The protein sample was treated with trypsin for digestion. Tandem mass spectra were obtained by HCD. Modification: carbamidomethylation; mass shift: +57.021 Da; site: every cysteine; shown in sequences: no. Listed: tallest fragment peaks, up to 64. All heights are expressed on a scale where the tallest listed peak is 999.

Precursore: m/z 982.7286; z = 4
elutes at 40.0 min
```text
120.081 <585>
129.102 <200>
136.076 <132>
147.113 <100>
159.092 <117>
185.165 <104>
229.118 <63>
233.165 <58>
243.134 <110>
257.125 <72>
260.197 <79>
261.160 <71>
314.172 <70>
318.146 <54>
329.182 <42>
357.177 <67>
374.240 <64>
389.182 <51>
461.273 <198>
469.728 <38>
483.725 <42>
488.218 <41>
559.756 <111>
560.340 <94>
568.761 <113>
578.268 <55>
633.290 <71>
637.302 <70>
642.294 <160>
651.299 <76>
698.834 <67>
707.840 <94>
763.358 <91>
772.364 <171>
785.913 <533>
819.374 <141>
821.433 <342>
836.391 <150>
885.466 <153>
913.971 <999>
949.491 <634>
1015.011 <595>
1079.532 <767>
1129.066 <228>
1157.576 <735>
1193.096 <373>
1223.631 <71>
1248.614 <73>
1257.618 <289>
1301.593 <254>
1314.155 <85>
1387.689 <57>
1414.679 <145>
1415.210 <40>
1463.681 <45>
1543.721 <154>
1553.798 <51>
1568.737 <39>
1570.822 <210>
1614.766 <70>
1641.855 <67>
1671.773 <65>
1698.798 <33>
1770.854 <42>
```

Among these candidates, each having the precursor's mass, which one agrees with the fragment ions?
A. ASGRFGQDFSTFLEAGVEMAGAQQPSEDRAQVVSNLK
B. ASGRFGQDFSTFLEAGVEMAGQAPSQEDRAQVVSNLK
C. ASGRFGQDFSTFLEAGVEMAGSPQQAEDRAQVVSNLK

Pick B, ASGRFGQDFSTFLEAGVEMAGQAPSQEDRAQVVSNLK. Matching the b and y ions to the spectrum gives 30 for A, 32 for B and 28 for C.

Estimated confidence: 99%
Matched peaks: 147.113 is y1, 260.197 is y2, 374.240 is y3, 461.273 is y4, 560.340 is y5, 1570.822 is y14, 785.913 is y14^2, 1641.855 is y15, 821.433 is y15^2, 885.466 is y16^2, 913.971 is y17^2, 949.491 is y18^2, 1015.011 is y19^2, 1079.532 is y20^2, 1129.066 is y21^2, 1157.576 is y22^2, 1193.096 is y23^2, 1257.618 is y24^2, 1314.155 is y25^2, 1387.689 is y26^2, 819.374 is b8, 483.725 is b9^2, 1301.593 is b12, 651.299 is b12^2, 1414.679 is b13, 707.840 is b13^2, 1543.721 is b14, 772.364 is b14^2, 1614.766 is b15, 1671.773 is b16, 836.391 is b16^2, 1770.854 is b17, 129.102 is y1-18, 1553.798 is y14-17, 1248.614 is y24-18^2, 568.761 is b11-18^2, 642.294 is b12-18^2, 698.834 is b13-18^2, 763.358 is b14-18^2, 229.118 is int. VE, 233.165 is int. FL-28, 243.134 is int. LE, 257.125 is int. AGQ, 261.160 is int. FL, 314.172 is int. LEA, 357.177 is int. EAGV, 120.081 is Imm-F